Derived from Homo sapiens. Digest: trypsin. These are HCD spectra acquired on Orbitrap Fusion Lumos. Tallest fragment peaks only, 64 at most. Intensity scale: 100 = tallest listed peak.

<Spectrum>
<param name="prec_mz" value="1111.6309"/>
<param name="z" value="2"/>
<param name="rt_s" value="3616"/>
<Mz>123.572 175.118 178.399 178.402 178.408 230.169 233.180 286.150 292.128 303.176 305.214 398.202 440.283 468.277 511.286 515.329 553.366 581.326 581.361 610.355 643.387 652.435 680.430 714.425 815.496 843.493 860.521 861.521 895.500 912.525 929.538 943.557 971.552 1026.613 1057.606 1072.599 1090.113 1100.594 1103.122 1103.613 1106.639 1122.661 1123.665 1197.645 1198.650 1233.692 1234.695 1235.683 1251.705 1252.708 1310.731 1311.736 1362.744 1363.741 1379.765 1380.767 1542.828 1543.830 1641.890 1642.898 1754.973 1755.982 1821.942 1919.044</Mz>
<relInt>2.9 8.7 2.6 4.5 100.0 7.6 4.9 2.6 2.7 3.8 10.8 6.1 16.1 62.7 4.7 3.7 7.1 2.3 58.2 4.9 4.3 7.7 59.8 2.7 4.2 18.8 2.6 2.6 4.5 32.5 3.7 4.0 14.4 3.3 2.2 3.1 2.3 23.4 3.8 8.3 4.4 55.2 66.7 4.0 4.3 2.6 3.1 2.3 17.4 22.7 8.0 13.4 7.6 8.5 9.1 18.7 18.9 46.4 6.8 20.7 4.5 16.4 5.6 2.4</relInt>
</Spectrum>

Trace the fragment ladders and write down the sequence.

In neutral form, the 2+ precursor at m/z 1111.6309 has a mass of 2221.247 Da.

y ladder, read from the C-terminal end, beginning with water plus a proton (19.018):
y1 175.118: +156.100 = R
y2 303.176: +128.058 = Q
y4 515.329: +212.153 = possibly L/I + V (order not shown)
y5 643.387: +128.058 = Q
y6 714.425: +71.038 = A
y8 912.525: +198.100 = possibly P + T (order not shown)
y10 1122.661: +210.136 = possibly L/I + P (order not shown)
y11 1251.705: +129.044 = E
y12 1379.765: +128.060 = Q
y13 1542.828: +163.063 = Y
y14 1641.890: +99.062 = V
y15 1754.973: +113.083 = L/I
Gap between the last y ion and the whole peptide (MH+): 467.28 = Y with the terminal +304.21

Stepping through the b ions from the N-terminus, beginning from a proton (1.007):
b1 468.277: +467.270 = Y with the terminal +304.21
b2 581.361: +113.084 = L/I
b3 680.430: +99.069 = V
b4 843.493: +163.063 = Y
b5 971.552: +128.059 = Q
b6 1100.594: +129.042 = E
b7 1197.645: +97.051 = P
b8 1310.731: +113.086 = L/I

Result: [TMTpro]-YLVYQEPL<gap 198.100>AQ<gap 212.153>QR, incomplete where a mass is shown. Each L may be isoleucine.

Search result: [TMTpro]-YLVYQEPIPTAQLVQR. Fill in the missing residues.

198.100 = PT (calculated 198.100)
212.153 = LV (calculated 212.152)
Total: 2221.243 Da calculated, 2221.247 Da from the precursor.

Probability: 99%
Identified fragments: y1 175.118, y2-NH3 286.150, int YQ 292.128, y2 303.176, cleaved tag 305.214, int PTAQ 398.202, a1 440.283, b1 468.277, int PTAQL 511.286, y4 515.329, a2 553.366, b2 581.361, int PTAQLV 610.355, y5 643.387, a3 652.435, b3 680.430, y6 714.425, a4 815.496, b4 843.493, y8-NH3 895.500, y8 912.525, a5 943.557, b5 971.552, a6 1072.599, b6 1100.594, precursor-NH3 2+ 1103.122, y10 1122.661, y10 13C 1123.665, b7 1197.645, b7 13C 1198.650, y11-H2O 1233.692, y11-H2O 13C 1234.695, y11 1251.705, y11 13C 1252.708, b8 1310.731, y12-NH3 1362.744, y12-NH3 13C 1363.741, y12 1379.765, y13 1542.828, y14 1641.890, y15 1754.973